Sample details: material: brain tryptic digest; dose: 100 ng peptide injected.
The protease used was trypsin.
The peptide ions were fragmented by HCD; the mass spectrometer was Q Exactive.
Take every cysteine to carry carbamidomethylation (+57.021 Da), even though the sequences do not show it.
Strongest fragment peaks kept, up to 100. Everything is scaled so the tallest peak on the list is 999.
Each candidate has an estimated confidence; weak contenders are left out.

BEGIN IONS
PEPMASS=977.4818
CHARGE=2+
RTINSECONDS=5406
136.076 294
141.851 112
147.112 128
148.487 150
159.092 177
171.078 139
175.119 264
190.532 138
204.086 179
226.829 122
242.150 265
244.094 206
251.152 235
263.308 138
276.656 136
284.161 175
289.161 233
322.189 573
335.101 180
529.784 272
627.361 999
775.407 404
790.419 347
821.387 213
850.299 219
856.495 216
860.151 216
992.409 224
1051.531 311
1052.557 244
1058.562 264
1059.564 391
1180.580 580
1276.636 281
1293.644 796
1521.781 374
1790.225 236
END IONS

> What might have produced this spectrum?
SSCVNILENFYPLQGGR (prob. 0.99)

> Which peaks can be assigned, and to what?
175.119 is y1, 289.161 is y3, 627.361 is y6, 790.419 is y7, 1051.531 is y9, 1180.580 is y10, 1293.644 is y11, 335.101 is b3, 1276.636 is y11-NH3, 242.150 is internal-LQ, 244.094 is internal-EN, 136.076 is immonium Y

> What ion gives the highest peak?
What appears at m/z 627.361 is y6, namely the last 6 residues (PLQGGR), charge 1+.

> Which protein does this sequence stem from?
ABC-type oligopeptide transporter ABCB9 (Abcb9, Q9JJ59), residues 542 to 558.